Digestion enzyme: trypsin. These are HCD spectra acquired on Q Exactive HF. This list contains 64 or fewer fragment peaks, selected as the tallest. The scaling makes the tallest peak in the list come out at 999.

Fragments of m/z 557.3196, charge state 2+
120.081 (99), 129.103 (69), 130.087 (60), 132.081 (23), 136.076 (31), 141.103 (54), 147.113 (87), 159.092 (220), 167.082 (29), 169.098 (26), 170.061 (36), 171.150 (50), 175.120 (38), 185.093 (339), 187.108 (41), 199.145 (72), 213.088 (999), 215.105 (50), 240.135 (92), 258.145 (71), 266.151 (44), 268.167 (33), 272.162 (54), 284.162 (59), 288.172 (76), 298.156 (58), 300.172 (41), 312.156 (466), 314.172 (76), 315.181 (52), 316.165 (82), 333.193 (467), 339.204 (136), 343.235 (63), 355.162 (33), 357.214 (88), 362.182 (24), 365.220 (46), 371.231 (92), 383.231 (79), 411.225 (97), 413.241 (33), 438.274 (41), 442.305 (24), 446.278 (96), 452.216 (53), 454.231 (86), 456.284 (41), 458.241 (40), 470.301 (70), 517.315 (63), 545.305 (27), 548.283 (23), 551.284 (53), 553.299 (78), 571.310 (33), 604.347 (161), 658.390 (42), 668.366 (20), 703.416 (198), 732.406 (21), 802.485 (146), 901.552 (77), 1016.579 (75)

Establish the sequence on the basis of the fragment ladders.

Neutral precursor mass: 1112.625 Da, from m/z 557.3196 at charge 2+.

With water plus a proton (19.018) as the starting point, the y ladder from the C-terminus reads:
y1 147.113: +128.095 = K
y2 333.193: +186.080 = W
y3 446.278: +113.085 = L/I
y4 517.315: +71.037 = A
y5 604.347: +87.032 = S
y6 703.416: +99.069 = V
y7 802.485: +99.069 = V
y8 901.552: +99.067 = V
y9 1016.579: +115.027 = D
Whole peptide (MH+) minus the last y ion: 97.05 = P

Reading from the N-terminal end, the b series starts at a proton (1.007):
b2 213.088: +212.081 = possibly D + P
b3 312.156: +99.068 = V
b4 411.225: +99.069 = V
b ion 668.366: +257.141 = possibly E + K, or R + T
Beyond the last b ion, up to the whole peptide (MH+, less water): 427.26 = a gap that this step does not resolve

The peptide PDVVVSAIWK is the match, with a theoretical mass of 1112.623 Da. The steps do not tell L from I, so the letters chosen there are not shown by the ladders.

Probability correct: 99%
Assigned peaks: 129.103 -> y1-H2O, 130.087 -> y1-NH3, 147.113 -> y1, 159.092 -> Imm-W, 169.098 -> int. VS-H2O, 171.150 -> int. VV-CO, 185.093 -> a2, 187.108 -> int. VS, 199.145 -> int. VV, 213.088 -> b2, 215.105 -> int. DV, 240.135 -> int. VSA-H2O, 258.145 -> int. VSA, 272.162 -> int. SAI, 284.162 -> a3, 300.172 -> int. IW, 312.156 -> b3, 314.172 -> int. DVV, 315.181 -> y2-H2O, 316.165 -> y2-NH3, 333.193 -> y2, 357.214 -> int. VVSA, 371.231 -> int. VSAI, 383.231 -> a4, 411.225 -> b4, 413.241 -> int. DVVV, 446.278 -> y3, 458.241 -> int. SAIW, 517.315 -> y4, 604.347 -> y5, 668.366 -> b7, 703.416 -> y6, 802.485 -> y7, 901.552 -> y8, 1016.579 -> y9